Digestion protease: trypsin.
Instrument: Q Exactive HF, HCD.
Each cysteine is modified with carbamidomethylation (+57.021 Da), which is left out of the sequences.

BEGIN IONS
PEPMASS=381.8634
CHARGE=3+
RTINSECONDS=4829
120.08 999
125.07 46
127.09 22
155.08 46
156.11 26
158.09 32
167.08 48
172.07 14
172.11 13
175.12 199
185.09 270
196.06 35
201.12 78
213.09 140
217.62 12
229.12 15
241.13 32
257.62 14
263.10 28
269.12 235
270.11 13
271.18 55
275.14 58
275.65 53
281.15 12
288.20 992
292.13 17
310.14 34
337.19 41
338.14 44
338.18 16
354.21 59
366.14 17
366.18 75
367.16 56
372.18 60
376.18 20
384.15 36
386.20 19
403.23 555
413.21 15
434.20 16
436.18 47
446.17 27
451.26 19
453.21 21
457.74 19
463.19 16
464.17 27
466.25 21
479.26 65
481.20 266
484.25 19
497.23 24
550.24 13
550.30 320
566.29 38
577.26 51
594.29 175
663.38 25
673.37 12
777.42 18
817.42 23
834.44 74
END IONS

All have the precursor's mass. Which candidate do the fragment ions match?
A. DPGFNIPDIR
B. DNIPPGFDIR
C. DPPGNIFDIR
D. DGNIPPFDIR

Answer: C

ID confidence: confident
Interpreted peaks:
120.08 immonium F
127.09 int PG-CO
155.08 int PG
158.09 y_1-NH3
172.07 int GN
175.12 y_1
185.09 a_2
201.12 int DI-CO
213.09 b_2
229.12 int DI
263.10 int FD
269.12 int PGN
271.18 y_2-NH3
275.65 y_4++
288.20 y_2
292.13 b_3-H2O
310.14 b_3
366.18 int PPGN
367.16 b_4
386.20 y_3-NH3
403.23 y_3
453.21 a_5
457.74 y_8-NH3++
463.19 b_5-H2O
464.17 b_5-NH3
466.25 y_8++
479.26 int PPGNI
481.20 b_5
550.30 y_4
566.29 a_6
577.26 b_6-NH3
594.29 b_6
663.38 y_5
777.42 y_6
817.42 y_7-NH3
834.44 y_7